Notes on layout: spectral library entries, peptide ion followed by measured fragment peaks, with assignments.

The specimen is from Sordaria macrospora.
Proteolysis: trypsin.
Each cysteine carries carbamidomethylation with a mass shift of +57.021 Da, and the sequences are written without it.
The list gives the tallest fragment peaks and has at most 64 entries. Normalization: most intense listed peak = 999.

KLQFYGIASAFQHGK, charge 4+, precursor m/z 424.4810
119.048 = 65
120.081 = 324 = immonium F
126.459 = 17
129.102 = 55 = y1-H2O
131.082 = 163 = int. AS-CO
136.076 = 999 = immonium Y
141.066 = 24 = int. AS-H2O
143.118 = 387 = int. GI-CO
147.113 = 14 = y1
157.134 = 35 = int. IA-CO
159.076 = 111 = int. AS
171.113 = 156 = int. GI
185.128 = 19 = int. IA
191.117 = 32
195.089 = 53 = int. HG
195.113 = 28
196.395 = 30
204.135 = 72 = y2
212.104 = 55
212.139 = 34
213.098 = 13
224.176 = 18 = b2-H2O
231.149 = 45
242.150 = 83 = int. LQ
242.186 = 33 = b2
248.113 = 14
248.139 = 20 = int. QF-CO
249.097 = 14
258.124 = 18
276.134 = 117 = int. QF
308.663 = 40 = y5++
323.181 = 34 = y3-H2O
341.193 = 239 = y3
349.185 = 14
352.234 = 44 = b3-H2O
353.218 = 27 = b3-NH3
370.244 = 75 = b3
388.199 = 15
389.212 = 18
392.690 = 16
414.206 = 26
434.214 = 16
451.239 = 44 = y4-H2O
452.226 = 70 = y4-NH3
469.250 = 53 = y4
472.289 = 45
489.316 = 29 = a4
499.301 = 42 = b4-H2O
500.289 = 57 = b4-NH3
517.313 = 369 = b4
571.262 = 18
614.300 = 13
616.319 = 291 = y5
680.380 = 17 = b5
687.359 = 297 = y6
692.377 = 14
709.401 = 22 = a6
720.375 = 18 = b6-NH3
737.397 = 187 = b6
774.389 = 411 = y7
827.416 = 45 = y8-H2O
828.409 = 17
845.425 = 407 = y8
1647.946 = 16
ID confidence: very strong

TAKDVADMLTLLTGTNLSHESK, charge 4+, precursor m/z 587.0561
169.134 = 102
183.149 = 35
185.165 = 80
187.144 = 530 = int. LT-CO
197.128 = 130 = int. LT-H2O
199.181 = 156 = int. LL-CO
200.140 = 34 = int. AK
213.160 = 25
215.103 = 33 = int. DV
215.139 = 421 = int. LT
227.175 = 47 = int. LL
234.145 = 124 = y2
267.109 = 44 = int. HE
301.839 = 42
310.212 = 58 = int. LTL-H2O
328.223 = 60 = int. LTL
345.177 = 70 = y3-H2O
354.141 = 51 = int. SHE
363.186 = 56 = y3
416.213 = 84 = b4
481.295 = 106
500.246 = 172 = y4
514.759 = 41 = b10-H2O++
515.284 = 96 = b5
528.263 = 26 = y10-H2O++
529.260 = 130
537.764 = 44
615.359 = 107
660.299 = 117
683.334 = 48 = b7-H2O
700.359 = 125 = y6
700.871 = 32 = y13++
701.348 = 615 = b7
739.337 = 74
764.459 = 40
765.457 = 100
773.384 = 27
785.461 = 105
791.272 = 25
797.385 = 28 = y7-NH3
814.403 = 281 = y7
832.388 = 648 = b8
840.384 = 38
856.461 = 30
859.549 = 27
915.444 = 150 = y8
927.418 = 27
945.468 = 125 = b9
954.464 = 104 = y9-H2O
960.565 = 27
961.579 = 104
963.586 = 25
972.478 = 768 = y9
1028.509 = 128 = b10-H2O
1029.497 = 45 = b10-NH3
1046.509 = 52 = b10
1055.499 = 91 = y10-H2O
1073.523 = 999 = y10
1168.603 = 82 = y11-H2O
1169.589 = 38 = y11-NH3
1186.600 = 425 = y11
1187.625 = 103
1299.680 = 90 = y12
1382.701 = 54
ID confidence: very strong

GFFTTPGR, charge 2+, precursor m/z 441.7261
70.066 = 107 = immonium P
72.081 = 153
74.060 = 35 = immonium T
84.045 = 40
84.081 = 43
86.097 = 267
102.055 = 37
110.071 = 35
112.087 = 16 = immonium R-NH3
116.070 = 27
120.081 = 999 = immonium F
129.102 = 52
130.065 = 22
136.075 = 35
143.118 = 28
147.113 = 28
175.119 = 112 = y1
176.107 = 33
177.102 = 734 = a2
185.091 = 19
185.164 = 49
191.117 = 14
199.070 = 12
205.097 = 221 = b2
206.618 = 54 = y4-H2O++
212.102 = 17
213.159 = 14
217.081 = 28
221.128 = 82 = int. FT-CO
231.113 = 39 = int. FT-H2O
232.139 = 15 = y2
245.076 = 25
248.136 = 39
249.123 = 66 = int. FT
267.148 = 13
301.786 = 12
301.830 = 41
307.143 = 34
312.165 = 99 = y3-NH3
317.174 = 33
321.670 = 42
329.192 = 296 = y3
330.676 = 56 = y6-H2O++
332.160 = 24
343.209 = 30
352.161 = 21 = b3
383.212 = 40
386.214 = 55
423.714 = 15
430.241 = 290 = y4
432.719 = 38 = precursor-H2O++
469.250 = 16
487.260 = 45
495.262 = 48
513.273 = 15 = y5-H2O
531.287 = 502 = y5
541.271 = 45
553.317 = 43
573.330 = 49
634.323 = 20
642.340 = 12
660.344 = 61 = y6-H2O
670.369 = 34
678.354 = 365 = y6
ID confidence: very strong

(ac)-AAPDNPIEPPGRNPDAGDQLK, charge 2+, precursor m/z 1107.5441
183.149 = 27 = int. PI-CO
211.144 = 15 = int. PI
213.087 = 41 = int. PD
260.199 = 32 = y2
282.109 = 32
299.135 = 72
301.792 = 22
327.130 = 320 = int. PDN
340.186 = 69 = int. PIE
370.246 = 29 = y3-H2O
371.234 = 45 = y3-NH3
388.256 = 53 = y3
398.167 = 55 = int. APDN
454.232 = 15 = int. NPIE
509.273 = 38
511.214 = 131 = b5
520.242 = 35
537.268 = 98 = int. PDNPI
560.304 = 32 = y5
608.271 = 79 = b6
631.343 = 193 = y6
638.315 = 22
649.286 = 53
666.308 = 173 = int. PDNPIE
676.333 = 15
683.347 = 34
704.325 = 27 = b7-NH3
721.345 = 51 = b7
734.360 = 48
737.346 = 112
833.367 = 35 = b8-NH3
843.424 = 45 = y8
852.440 = 16 = y16++
852.937 = 70
901.446 = 15
909.972 = 49
977.452 = 88
1016.003 = 81
1044.491 = 34 = b10
1051.517 = 28
1105.501 = 38
1170.585 = 55 = y11
1187.582 = 20
1218.591 = 72
1236.597 = 27
1237.588 = 33
1257.634 = 14 = b12
1267.644 = 44 = y12
1268.636 = 48 = y12 isotope
1346.675 = 32 = y13-H2O
1347.670 = 186 = y13-NH3
1364.691 = 999 = y13
1371.677 = 15 = b13
1372.669 = 42
1476.725 = 39 = y14-NH3
1493.721 = 98 = y14
1583.759 = 50 = b15
1584.746 = 162
1607.817 = 41
1703.870 = 84 = y16
1826.838 = 17 = b18
1827.829 = 89
1954.904 = 15 = b19
2067.966 = 25 = b20
ID confidence: very strong

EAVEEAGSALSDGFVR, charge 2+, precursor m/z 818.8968
120.079 = 184 = immonium F
129.102 = 128
136.076 = 436
147.113 = 111
166.053 = 169
173.092 = 102 = a2
175.120 = 194 = y1
183.076 = 95 = b2-H2O
185.092 = 70
185.165 = 83
198.507 = 55
201.087 = 365 = b2
201.123 = 85 = int. LS
203.103 = 49
219.113 = 137
229.118 = 219 = int. VE
244.165 = 113
254.151 = 125
258.145 = 57
259.093 = 120 = int. EE
267.102 = 164
272.123 = 58
282.145 = 154 = b3-H2O
299.135 = 73
300.156 = 125 = b3
304.162 = 100
330.129 = 88 = int. EEA
358.162 = 114 = int. VEE
411.190 = 69 = b4-H2O
429.200 = 48 = b4
478.280 = 349 = y4
576.304 = 47
593.231 = 72
593.302 = 60 = y5
619.273 = 47
626.274 = 109
627.286 = 50
680.337 = 337 = y6
723.418 = 53
759.323 = 73
793.421 = 276 = y7
824.304 = 65
835.433 = 47
864.455 = 259 = y8
869.439 = 276
891.434 = 63
906.392 = 133
918.432 = 56
951.487 = 276 = y9
987.370 = 103
990.587 = 634
1008.511 = 999 = y10
1017.491 = 77
1079.545 = 854 = y11
1103.523 = 322
1118.598 = 63
1142.562 = 67
1166.523 = 49
1190.547 = 160
1208.587 = 432 = y12
1305.559 = 149
1337.625 = 465 = y13
1362.552 = 52
1436.679 = 57
ID confidence: very strong